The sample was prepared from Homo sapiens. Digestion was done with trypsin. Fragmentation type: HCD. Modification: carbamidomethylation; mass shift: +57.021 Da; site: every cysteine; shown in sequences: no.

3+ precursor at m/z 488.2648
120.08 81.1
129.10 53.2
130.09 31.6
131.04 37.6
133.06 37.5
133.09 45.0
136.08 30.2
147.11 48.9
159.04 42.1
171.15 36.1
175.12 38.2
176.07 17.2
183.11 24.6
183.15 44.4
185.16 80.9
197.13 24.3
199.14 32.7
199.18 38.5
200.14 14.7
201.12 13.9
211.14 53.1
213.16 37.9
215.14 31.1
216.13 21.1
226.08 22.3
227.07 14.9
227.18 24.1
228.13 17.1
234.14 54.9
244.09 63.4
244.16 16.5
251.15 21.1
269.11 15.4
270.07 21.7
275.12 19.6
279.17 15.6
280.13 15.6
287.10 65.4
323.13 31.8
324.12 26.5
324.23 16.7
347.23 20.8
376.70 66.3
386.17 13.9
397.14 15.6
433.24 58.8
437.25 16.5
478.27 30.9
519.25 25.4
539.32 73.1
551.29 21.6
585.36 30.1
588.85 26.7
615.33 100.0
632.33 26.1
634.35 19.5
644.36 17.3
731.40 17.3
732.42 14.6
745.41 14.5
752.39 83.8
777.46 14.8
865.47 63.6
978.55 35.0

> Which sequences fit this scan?
[+43.0058]-DQVVILHHMLSK
P(correct): 99%

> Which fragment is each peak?
m/z 129.10: y1-H2O
m/z 130.09: y1-NH3
m/z 131.04: a1
m/z 147.11: y1
m/z 159.04: b1
m/z 171.15: internal VV-CO
m/z 183.11: internal LS-H2O
m/z 185.16: internal VI-CO
m/z 199.14: internal VV
m/z 199.18: internal IL-CO
m/z 200.14: internal QV-CO
m/z 201.12: internal LS
m/z 213.16: internal VI
m/z 216.13: y2-H2O
m/z 227.18: internal IL
m/z 228.13: internal QV
m/z 234.14: y2
m/z 251.15: internal LH
m/z 270.07: b2-NH3
m/z 275.12: internal HH
m/z 287.10: b2
m/z 347.23: y3
m/z 376.70: y6++
m/z 386.17: b3
m/z 433.24: y7++
m/z 478.27: y4
m/z 519.25: internal LHHM
m/z 539.32: y9++
m/z 588.85: y10++
m/z 615.33: y5
m/z 644.36: y11-NH3++
m/z 752.39: y6
m/z 865.47: y7
m/z 978.55: y8

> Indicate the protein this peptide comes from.
RNA cytidine acetyltransferase (NAT10, Q9H0A0), residues 35 to 46.